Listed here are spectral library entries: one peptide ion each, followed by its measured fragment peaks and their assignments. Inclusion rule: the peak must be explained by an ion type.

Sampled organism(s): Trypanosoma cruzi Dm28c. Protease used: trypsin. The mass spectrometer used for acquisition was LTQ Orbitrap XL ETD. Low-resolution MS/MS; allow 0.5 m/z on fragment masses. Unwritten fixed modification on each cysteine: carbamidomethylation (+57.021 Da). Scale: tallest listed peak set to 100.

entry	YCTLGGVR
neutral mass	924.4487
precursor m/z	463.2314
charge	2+
292.70  63% (y6-H2O 2+)
307.08  13% (b2-NH3)
324.08  43% (b2)
388.21  37% (y4)
407.08  7% (b3-H2O)
425.14  14% (b3)
501.35  23% (y5)
584.36  8% (y6-H2O)
602.38  100% (y6)
603.38  17% (y6 iso1)
762.39  6% (y7)
$$$$
Estimated probability: 99%